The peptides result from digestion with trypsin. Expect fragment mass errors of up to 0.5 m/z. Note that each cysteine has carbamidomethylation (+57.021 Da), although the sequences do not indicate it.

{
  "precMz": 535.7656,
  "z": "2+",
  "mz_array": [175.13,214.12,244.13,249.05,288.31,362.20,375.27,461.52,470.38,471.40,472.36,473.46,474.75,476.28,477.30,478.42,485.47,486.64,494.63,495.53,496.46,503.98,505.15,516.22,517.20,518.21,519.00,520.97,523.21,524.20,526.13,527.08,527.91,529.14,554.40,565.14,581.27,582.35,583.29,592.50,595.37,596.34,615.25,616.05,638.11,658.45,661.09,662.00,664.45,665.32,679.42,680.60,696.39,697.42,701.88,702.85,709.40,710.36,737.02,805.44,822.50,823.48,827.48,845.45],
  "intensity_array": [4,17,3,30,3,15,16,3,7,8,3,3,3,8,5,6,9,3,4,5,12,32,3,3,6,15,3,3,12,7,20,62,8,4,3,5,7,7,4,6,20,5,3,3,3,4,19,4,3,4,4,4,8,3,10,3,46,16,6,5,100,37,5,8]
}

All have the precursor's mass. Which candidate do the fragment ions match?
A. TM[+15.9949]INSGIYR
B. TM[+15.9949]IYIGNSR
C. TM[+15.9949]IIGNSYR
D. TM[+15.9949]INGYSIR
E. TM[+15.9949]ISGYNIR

D (TM[+15.9949]INGYSIR).

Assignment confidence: secure
Ion assignments: y1+ (175.13) | b2+ (249.05) | y2+ (288.31) | b3+ (362.20) | y3+ (375.27) | b4+ (476.28) | y8++ (485.47) | b5-NH3+ (516.22) | p-H2O++ (527.08) | y5+ (595.37) | y5+ isotope (596.34) | b6+ (696.39) | b6+ isotope (697.42) | y6+ (709.40) | y6+ isotope (710.36) | y7-NH3+ (805.44) | y7+ (822.50) | y7+ isotope (823.48)